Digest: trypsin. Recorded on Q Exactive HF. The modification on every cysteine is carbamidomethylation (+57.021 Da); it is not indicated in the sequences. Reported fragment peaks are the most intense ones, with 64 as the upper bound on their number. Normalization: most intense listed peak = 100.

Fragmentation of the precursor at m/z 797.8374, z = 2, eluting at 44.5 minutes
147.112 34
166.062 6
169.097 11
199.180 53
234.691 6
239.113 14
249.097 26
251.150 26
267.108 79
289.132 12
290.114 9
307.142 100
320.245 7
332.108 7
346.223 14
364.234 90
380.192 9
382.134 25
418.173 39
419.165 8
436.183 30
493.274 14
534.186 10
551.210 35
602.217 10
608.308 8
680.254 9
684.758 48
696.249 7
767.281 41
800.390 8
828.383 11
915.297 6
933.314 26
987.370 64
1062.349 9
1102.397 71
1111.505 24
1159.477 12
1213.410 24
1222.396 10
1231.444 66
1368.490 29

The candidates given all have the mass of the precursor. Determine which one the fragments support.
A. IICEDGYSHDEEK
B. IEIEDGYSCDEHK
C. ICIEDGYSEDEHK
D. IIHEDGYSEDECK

Best fit: D
Totals of matched b and y ions: 3 for A, 1 for B, 1 for C and 16 for D.

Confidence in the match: 99%
Peaks accounted for: 147.112 = y1 | 307.142 = y2 | 436.183 = y3 | 551.210 = y4 | 680.254 = y5 | 767.281 = y6 | 987.370 = y8 | 1102.397 = y9 | 1231.444 = y10 | 1368.490 = y11 | 684.758 = y11²⁺ | 364.234 = b3 | 493.274 = b4 | 608.308 = b5 | 828.383 = b7 | 1159.477 = b10 | 289.132 = y2-H2O | 290.114 = y2-NH3 | 418.173 = y3-H2O | 419.165 = y3-NH3 | 534.186 = y4-NH3 | 1213.410 = y10-H2O | 346.223 = b3-H2O | 199.180 = a2 | 800.390 = a7 | 239.113 = int. HE-CO | 249.097 = int. HE-H2O | 251.150 = int. IH | 267.108 = int. HE | 332.108 = int. SED | 380.192 = int. IHE | 382.134 = int. HED